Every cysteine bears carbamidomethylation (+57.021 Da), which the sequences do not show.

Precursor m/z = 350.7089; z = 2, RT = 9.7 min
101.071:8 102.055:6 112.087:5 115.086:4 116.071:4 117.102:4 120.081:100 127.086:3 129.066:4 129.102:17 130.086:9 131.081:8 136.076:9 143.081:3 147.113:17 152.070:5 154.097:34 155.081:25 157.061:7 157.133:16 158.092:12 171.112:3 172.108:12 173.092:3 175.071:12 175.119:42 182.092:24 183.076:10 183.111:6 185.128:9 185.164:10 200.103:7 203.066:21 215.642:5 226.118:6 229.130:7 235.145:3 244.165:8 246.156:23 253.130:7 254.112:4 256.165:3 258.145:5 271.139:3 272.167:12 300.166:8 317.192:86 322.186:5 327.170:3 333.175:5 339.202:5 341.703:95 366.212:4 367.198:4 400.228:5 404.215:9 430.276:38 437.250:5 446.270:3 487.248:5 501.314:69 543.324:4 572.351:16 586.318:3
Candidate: QAALAAR
ID confidence: firm
Molecular formula: C29H53N11O9
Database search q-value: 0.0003
Measured neutral mass: 699.403 Da
Fragment ions:
101.071 8 a1
102.055 6 n/a
112.087 5 imm(R-NH3)
115.086 4 internal-AA-CO
116.071 4 n/a
117.102 4 n/a
120.081 100 n/a
127.086 3 n/a
129.066 4 n/a
129.102 17 n/a
130.086 9 n/a
131.081 8 n/a
136.076 9 n/a
143.081 3 internal-AA
147.113 17 n/a
152.070 5 n/a
154.097 34 n/a
155.081 25 n/a
157.061 7 n/a
157.133 16 internal-AL-CO
158.092 12 y1-NH3
171.112 3 n/a
172.108 12 a2
173.092 3 n/a
175.071 12 n/a
175.119 42 y1
182.092 24 b2-H2O
183.076 10 b2-NH3
183.111 6 n/a
185.128 9 internal-AL
185.164 10 n/a
200.103 7 b2
203.066 21 n/a
215.642 5 y4(2+)
226.118 6 n/a
229.130 7 y2-NH3
235.145 3 n/a
244.165 8 n/a
246.156 23 y2
253.130 7 b3-H2O
254.112 4 b3-NH3
256.165 3 internal-AAL
258.145 5 n/a
271.139 3 b3
272.167 12 n/a
300.166 8 y3-NH3
317.192 86 y3
322.186 5 n/a
327.170 3 n/a
333.175 5 n/a
339.202 5 n/a
341.703 95 prec-H2O(2+)
366.212 4 b4-H2O
367.198 4 b4-NH3
400.228 5 n/a
404.215 9 n/a
430.276 38 y4
437.250 5 b5-H2O
446.270 3 n/a
487.248 5 n/a
501.314 69 y5
543.324 4 n/a
572.351 16 y6
586.318 3 n/a

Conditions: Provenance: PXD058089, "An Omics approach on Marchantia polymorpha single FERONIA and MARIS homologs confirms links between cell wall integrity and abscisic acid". The origin of the sample is Marchantia polymorpha. Thalli with rhizoids ground, urea/DTT extraction, chloroform-methanol precipitation, trypsin digest; pooled library SCX StageTip fractionation; EASY-nLC 1200 C18 nanoLC, Q Exactive Plus, data-dependent Top15 HCD. Digest: trypsin. The instrument was Q Exactive Plus, and the fragmentation method was HCD.